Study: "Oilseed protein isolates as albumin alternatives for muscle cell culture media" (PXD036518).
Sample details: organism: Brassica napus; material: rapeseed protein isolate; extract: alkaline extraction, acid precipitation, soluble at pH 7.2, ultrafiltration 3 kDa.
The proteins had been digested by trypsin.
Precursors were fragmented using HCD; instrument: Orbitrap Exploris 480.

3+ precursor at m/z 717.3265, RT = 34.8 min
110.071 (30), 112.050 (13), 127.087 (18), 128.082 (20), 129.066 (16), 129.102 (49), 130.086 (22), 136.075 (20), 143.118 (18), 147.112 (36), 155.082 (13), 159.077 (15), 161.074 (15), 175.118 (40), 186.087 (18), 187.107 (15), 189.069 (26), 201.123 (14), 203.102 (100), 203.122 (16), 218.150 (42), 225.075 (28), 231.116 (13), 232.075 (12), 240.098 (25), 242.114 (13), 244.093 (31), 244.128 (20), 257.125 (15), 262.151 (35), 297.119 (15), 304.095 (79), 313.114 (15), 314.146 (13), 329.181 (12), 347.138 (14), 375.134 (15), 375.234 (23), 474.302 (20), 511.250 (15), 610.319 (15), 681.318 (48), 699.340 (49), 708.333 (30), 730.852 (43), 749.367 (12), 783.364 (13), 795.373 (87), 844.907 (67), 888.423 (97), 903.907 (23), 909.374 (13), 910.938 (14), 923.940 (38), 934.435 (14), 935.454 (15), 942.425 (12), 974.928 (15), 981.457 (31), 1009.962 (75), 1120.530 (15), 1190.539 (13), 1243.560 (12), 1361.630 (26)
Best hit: MGDASVEVTDENREAAQEAK
ID confidence: 0.99
PTMs: none
Formula: C85H140N26O37S
Precursor error: -0.8 ppm
Share of listed intensity explained: 52%
Stretches of unproven order: T9-E18
Fragment matches:
  147.112 y1
  218.150 y2
  1361.630 y12
  681.318 y12^2
  730.852 y13^2
  795.373 y14^2
  844.907 y15^2
  888.423 y16^2
  923.940 y17^2
  981.457 y18^2
  1009.962 y19^2
  189.069 b2
  304.095 b3
  375.134 b4
  129.102 y1-H2O
  130.086 y1-NH3
  201.123 y2-NH3
  329.181 y3-H2O
  1243.560 y11-NH3
  161.074 a2
  347.138 a4
  159.077 internal AS
  187.107 internal SV
  244.093 internal EN